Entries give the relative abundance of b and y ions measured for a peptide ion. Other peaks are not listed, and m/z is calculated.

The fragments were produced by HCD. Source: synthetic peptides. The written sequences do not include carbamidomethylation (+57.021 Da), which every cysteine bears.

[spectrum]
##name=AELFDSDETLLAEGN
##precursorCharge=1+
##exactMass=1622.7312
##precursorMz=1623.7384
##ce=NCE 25
#m/z Intensität Zuordnung
1008.416 50 b9
1121.500 91 b10
1234.584 100 b11
1305.621 40 b12
1434.663 19 b13

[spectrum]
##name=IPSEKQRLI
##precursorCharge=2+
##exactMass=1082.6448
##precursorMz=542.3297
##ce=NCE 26
#m/z Intensität Zuordnung
211.144 5 b2
298.176 1 b3
420.240 3 b7²⁺
427.219 2 b4
437.261 10 y7²⁺
476.782 9 b8²⁺
485.788 100 y8²⁺
529.346 4 y4
657.441 5 y5
786.483 3 y6
873.515 16 y7
970.568 7 y8

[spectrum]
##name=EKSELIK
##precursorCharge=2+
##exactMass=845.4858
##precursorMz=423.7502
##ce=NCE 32
#m/z Intensität Zuordnung
147.113 100 y1
258.145 14 b2
260.197 28 y2
359.229 8 y6²⁺
373.281 12 y3
502.324 7 y4
587.304 6 b5
589.356 70 y5
717.451 5 y6

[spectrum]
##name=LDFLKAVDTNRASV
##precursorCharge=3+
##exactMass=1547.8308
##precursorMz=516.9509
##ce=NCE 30
#m/z Intensität Zuordnung
118.086 7 y1
205.118 6 y2
229.118 42 b2
276.155 1 y3
324.177 3 y6²⁺
376.187 15 b3
432.257 4 y4
451.753 1 b8²⁺
489.271 2 b4
530.791 53 y10²⁺
546.299 16 y5
587.333 24 y11²⁺
617.366 1 b5
637.349 3 b11²⁺
647.347 32 y6
660.867 80 y12²⁺
672.867 3 b12²⁺
688.403 7 b6
716.383 7 b13²⁺
718.381 100 y13²⁺
762.374 41 y7
787.471 2 b7
861.442 28 y8
902.498 3 b8
932.480 45 y9
1060.575 12 y10
1173.659 1 y11

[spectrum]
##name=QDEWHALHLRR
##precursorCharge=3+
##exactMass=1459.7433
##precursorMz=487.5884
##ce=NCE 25
#m/z Intensität Zuordnung
166.114 1 y2²⁺
175.119 19 y1
222.656 1 y3²⁺
244.093 11 b2
291.185 8 y4²⁺
331.220 2 y2
347.727 10 y5²⁺
373.135 7 b3
383.246 62 y6²⁺
444.304 4 y3
451.775 100 y7²⁺
544.815 58 y8²⁺
559.215 1 b4
581.363 3 y4
609.336 76 y9²⁺
643.823 4 b10²⁺
666.850 59 y10²⁺

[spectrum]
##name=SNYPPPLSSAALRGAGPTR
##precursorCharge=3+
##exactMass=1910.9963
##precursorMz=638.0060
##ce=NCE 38
#m/z Intensität Zuordnung
175.119 28 y1
202.082 41 b2
365.146 4 b3
528.799 5 y11²⁺
558.299 6 y6
572.315 20 y12²⁺
628.857 16 y13²⁺
677.383 86 y14²⁺
725.910 100 y15²⁺
774.436 73 y16²⁺
855.968 7 y17²⁺
943.452 4 b9
1353.760 3 y14

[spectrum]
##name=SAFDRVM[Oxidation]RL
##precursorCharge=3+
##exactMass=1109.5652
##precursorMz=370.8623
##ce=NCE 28
#m/z Intensität Zuordnung
132.102 2 y1
159.076 19 b2
288.203 1 y2
345.708 9 y5²⁺
403.221 19 y6²⁺
435.238 1 y3
476.755 100 y7²⁺
512.274 27 y8²⁺
534.307 2 y4

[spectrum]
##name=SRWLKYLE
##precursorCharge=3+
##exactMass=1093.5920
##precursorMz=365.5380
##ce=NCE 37
#m/z Intensität Zuordnung
148.060 67 y1
244.140 100 b2
417.735 43 b6²⁺
430.220 39 b3
543.304 38 b4
552.303 7 y4
671.399 83 b5

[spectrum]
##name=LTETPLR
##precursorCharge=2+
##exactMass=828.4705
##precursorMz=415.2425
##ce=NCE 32
#m/z Intensität Zuordnung
175.119 23 y1
215.139 26 b2
288.203 3 y2
344.182 1 b3
385.256 34 y3
486.303 51 y4
615.346 100 y5
716.394 77 y6

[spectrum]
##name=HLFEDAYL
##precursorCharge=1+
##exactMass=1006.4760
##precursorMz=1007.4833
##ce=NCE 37
#m/z Intensität Zuordnung
251.150 100 b2
295.165 3 y2
398.219 14 b3
527.261 5 b4
642.288 11 b5
713.325 5 b6
876.389 1 b7

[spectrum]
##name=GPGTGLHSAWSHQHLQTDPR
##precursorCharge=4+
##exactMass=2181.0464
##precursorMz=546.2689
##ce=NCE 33
#m/z Intensität Zuordnung
155.081 9 b2
175.119 7 y1
212.103 3 b3
272.172 100 y2
313.151 2 b4
354.177 1 b8²⁺
433.728 1 y7²⁺
483.256 1 b6
488.246 1 y4
497.757 1 y8²⁺
522.924 1 b15³⁺
526.251 1 b11²⁺
565.610 1 b16³⁺
566.286 2 y9²⁺
567.273 2 y14³⁺
599.292 1 b17³⁺
609.802 1 y10²⁺
616.305 2 y5
623.975 1 y16³⁺
637.635 5 b18³⁺
658.810 1 b13²⁺
676.665 3 y18³⁺
702.842 2 y11²⁺
707.347 2 b8
727.340 2 b14²⁺
729.389 2 y6
738.361 2 y12²⁺
781.877 2 y13²⁺
783.882 2 b15²⁺
850.406 3 y14²⁺
866.448 1 y7

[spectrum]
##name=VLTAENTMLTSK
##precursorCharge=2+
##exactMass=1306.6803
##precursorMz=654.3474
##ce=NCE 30
#m/z Intensität Zuordnung
147.113 11 y1
213.160 49 b2
234.145 10 y2
314.207 12 b3
335.193 18 y3
448.277 14 y4
514.287 1 b5
548.271 5 y10²⁺
579.317 11 y5
604.813 4 y11²⁺
680.365 20 y6
794.408 34 y7
923.450 33 y8
994.487 36 y9
1095.535 100 y10
1208.619 9 y11